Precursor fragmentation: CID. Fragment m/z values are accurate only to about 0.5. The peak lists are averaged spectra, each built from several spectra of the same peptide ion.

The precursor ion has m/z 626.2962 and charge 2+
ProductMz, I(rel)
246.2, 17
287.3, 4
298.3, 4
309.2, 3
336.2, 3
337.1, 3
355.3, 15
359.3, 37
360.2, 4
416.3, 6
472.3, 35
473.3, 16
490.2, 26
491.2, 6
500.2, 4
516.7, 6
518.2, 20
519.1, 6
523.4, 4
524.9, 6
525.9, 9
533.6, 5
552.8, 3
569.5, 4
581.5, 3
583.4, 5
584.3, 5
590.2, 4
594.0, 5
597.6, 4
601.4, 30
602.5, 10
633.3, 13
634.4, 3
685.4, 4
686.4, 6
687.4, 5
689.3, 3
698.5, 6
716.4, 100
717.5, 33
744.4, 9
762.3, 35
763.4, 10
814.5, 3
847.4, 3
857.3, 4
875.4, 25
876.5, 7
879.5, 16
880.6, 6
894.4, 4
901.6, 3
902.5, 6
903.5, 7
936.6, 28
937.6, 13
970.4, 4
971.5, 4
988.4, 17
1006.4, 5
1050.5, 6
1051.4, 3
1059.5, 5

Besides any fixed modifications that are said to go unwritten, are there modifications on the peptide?
Nope.

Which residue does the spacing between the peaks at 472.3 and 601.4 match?
The spacing of 129.1 matches glutamate (E), whose residue mass is 129.0.

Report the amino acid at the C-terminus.
R = arginine.

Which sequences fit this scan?
1. EGEGYDEILAR [confident, 99%]

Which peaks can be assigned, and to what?
y2	246.2
y3	359.3
y4	472.3
y5	601.4
y6	716.4
y7	879.5
y8	936.6
b9	1006.4
y5-H2O	583.4
y6-H2O	698.5
b4-H2O	355.3
b5-H2O	518.2
b6-H2O	633.3
b7-H2O	762.3
b8-H2O	875.4
b9-H2O	988.4
b10-H2O	1059.5
y3 isotope	360.2
b5-H2O isotope	519.1
y5 isotope	602.5
b6-H2O isotope	634.4
y6 isotope	717.5
b7-H2O isotope	763.4
b8-H2O isotope	876.5
y7 isotope	880.6
y8 isotope	937.6

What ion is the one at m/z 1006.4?
The ion b9 accounts for m/z 1006.4: the first 9 residues (EGEGYDEIL), charge 1+.

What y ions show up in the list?
y2, y3, y4, y5, y6, y7 and y8.

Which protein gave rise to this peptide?
Probable cyclic di-GMP phosphodiesterase PdeA (pdeA, P23842), residues 515 to 525.